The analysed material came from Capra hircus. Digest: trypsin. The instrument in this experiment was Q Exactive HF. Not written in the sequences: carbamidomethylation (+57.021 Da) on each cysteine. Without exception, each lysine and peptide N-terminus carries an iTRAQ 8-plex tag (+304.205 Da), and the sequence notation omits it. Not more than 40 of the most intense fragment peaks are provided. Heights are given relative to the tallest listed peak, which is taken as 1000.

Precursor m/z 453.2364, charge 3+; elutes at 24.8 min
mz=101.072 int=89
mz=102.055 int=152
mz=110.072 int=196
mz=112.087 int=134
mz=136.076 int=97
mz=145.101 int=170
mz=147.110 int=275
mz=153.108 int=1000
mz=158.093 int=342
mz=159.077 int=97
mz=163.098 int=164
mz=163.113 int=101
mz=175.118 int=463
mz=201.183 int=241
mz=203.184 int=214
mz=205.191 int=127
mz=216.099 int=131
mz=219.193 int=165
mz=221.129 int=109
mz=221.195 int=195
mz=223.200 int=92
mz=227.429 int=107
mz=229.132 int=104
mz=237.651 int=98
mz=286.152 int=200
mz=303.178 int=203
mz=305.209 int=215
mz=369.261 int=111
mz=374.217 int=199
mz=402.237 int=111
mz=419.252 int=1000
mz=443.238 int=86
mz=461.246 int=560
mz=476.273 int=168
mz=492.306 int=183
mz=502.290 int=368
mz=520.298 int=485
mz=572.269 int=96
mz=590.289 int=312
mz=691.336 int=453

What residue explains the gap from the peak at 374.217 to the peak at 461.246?
The interval measures 87.029 and matches serine (S), residue mass 87.032.

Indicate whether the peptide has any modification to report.
None.

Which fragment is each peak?
y1 +R 175.118 | y3 +GA 303.178 | y4 +A 374.217 | y5 +S 461.246 | y6 +E 590.289 | y7 +T 691.336 | b1 +N 419.252 | b2 +T 520.298 | y1-NH3 158.093 | y2-NH3 229.132 | y3-NH3 286.152 | y5-H2O 443.238 | b2-H2O 502.290 | a2 492.306 | internal-SA 159.077 | internal-SAG 216.099 | imm E 102.055 | imm R-NH3 112.087 | intact tag 305.209

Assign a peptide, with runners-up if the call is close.
NTFTESAGAR (0.99)

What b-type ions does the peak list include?
b1 and b2.

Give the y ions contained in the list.
y1, y3, y4, y5, y6 and y7.

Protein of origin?
Collagen type XII alpha 1 chain (COL12A1, A0A452F8J7), residues 226 to 235.

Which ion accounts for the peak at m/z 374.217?
The peak at m/z 374.217 is y4: the last 4 residues (AGAR), charge 1+.